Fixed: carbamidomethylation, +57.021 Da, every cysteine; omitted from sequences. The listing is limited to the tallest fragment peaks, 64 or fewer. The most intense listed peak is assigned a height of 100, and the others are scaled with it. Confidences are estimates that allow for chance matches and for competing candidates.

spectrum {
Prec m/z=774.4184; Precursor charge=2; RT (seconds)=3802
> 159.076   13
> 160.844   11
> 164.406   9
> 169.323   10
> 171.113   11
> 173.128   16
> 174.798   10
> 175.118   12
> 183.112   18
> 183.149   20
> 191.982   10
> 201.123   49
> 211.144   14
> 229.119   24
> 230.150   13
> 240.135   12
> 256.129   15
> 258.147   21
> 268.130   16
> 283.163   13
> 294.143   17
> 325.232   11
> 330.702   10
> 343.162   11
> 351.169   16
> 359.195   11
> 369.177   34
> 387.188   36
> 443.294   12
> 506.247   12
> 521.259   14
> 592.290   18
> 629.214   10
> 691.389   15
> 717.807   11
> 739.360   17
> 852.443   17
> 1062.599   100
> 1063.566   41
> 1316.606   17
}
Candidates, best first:
* EVTGVPILFASTGEK, probability 0.98
Mods: none
Formula: C70H114N16O23
Explained intensity: 52%
Bond coverage: 7 of 14
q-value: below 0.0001
Taxon: Mycobacterium tuberculosis
Precursor neutral mass: 1546.822 Da
Labelled peaks: TG internal (159.076), PI-CO internal (183.149), a2 (201.123), PI internal (211.144), b2 (229.119), y2-H2O (258.147), a4 (359.195), b4-H2O (369.177), b4 (387.188), y5 (521.259), y6 (592.290), y7 (739.360), y8 (852.443), y10 (1062.599)

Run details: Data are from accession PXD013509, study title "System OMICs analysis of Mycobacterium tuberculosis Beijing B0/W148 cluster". Sample species: Mycobacterium tuberculosis. Conditions of this sample: material: cells; medium: Middlebrook 7H9 with OADC; extract: whole-cell lysate, in-gel trypsin digest. enzyme=trypsin. Measurements were performed with Q Exactive as the instrument.